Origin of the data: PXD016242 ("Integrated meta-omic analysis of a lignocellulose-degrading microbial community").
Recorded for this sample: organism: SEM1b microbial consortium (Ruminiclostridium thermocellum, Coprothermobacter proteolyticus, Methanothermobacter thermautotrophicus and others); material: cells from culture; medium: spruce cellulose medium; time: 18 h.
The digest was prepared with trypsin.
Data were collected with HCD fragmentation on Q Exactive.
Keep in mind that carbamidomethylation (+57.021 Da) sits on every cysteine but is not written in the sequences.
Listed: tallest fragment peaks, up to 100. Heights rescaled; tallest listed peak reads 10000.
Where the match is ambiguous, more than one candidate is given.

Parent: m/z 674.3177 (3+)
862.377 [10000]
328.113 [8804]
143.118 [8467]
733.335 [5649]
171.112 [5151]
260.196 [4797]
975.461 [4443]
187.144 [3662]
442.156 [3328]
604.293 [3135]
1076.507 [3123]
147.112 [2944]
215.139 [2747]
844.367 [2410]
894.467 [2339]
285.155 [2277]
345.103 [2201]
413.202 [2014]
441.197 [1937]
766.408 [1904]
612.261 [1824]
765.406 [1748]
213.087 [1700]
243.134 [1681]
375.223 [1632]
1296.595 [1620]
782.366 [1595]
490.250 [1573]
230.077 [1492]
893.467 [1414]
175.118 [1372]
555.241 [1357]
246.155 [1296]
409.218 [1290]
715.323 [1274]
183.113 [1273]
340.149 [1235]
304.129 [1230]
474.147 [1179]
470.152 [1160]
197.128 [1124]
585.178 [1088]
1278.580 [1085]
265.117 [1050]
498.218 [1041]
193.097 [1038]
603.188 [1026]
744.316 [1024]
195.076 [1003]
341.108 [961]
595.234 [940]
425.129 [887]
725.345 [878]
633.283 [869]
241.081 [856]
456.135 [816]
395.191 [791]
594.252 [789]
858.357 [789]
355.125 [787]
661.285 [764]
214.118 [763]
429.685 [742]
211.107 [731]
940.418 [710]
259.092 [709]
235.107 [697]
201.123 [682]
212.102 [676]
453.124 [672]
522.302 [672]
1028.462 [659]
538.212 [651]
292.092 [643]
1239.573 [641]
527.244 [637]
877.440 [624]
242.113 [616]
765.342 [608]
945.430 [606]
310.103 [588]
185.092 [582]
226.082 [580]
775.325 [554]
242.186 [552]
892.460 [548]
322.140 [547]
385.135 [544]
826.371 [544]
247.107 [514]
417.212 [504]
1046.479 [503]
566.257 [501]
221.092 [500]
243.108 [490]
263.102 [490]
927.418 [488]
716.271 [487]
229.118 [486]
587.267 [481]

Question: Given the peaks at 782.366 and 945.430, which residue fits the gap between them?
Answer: Gap: 163.064 | Match: tyrosine (Y) | Residue mass: 163.063

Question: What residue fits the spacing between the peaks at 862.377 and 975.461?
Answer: The gap amounts to 113.084; the matching residue is leucine or isoleucine (L/I) at residue mass 113.084.

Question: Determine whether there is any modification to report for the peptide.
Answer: None.

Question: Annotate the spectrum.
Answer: y1 +K 147.112, y2 +I 260.196, y3 +D 375.223, y4 +D 490.250, y5 +N 604.293, y6 +E 733.335, y7 +E 862.377, y8 +L 975.461, y9 +T 1076.507, y10 +Y 1239.573, y11 +G 1296.595, b2 +AV 171.112, b3 +N 285.155, b6 +PDD 612.261, b7 +I 725.345, b8 +G 782.366, b9 +Y 945.430, b10 +T 1046.479, y2-H2O 242.186, y5-NH3 587.267, y6-H2O 715.323, y7-H2O 844.367, y11-H2O 1278.580, b6-H2O 594.252, b6-NH3 595.234, b8-NH3 765.342, b9-H2O 927.418, b10-H2O 1028.462, a2 143.118, internal PD-CO 185.092, internal TL-CO 187.144, internal GY-CO 193.097, internal TL-H2O 197.128, internal DI-CO 201.123, internal NP 212.102, internal PD 213.087, internal VN 214.118, internal TL 215.139, internal GY 221.092, internal DI 229.118, internal ND 230.077, internal EE-H2O 241.081, internal LE 243.134, internal YT-H2O 247.107, internal EE 259.092, internal YT 265.117, internal GYT-H2O 304.129, internal GYT 322.140, internal PDD 328.113, internal NDD 345.103, internal PDDI 441.197, internal NPDD 442.156, internal ENDD 474.147, internal PDDIG 498.218, internal PDDIGY 661.285

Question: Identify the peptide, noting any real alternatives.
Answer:
* AVNPDDIGYTLEENDDIK (99%)

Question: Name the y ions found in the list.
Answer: y1, y2, y3, y4, y5, y6, y7, y8, y9, y10 and y11.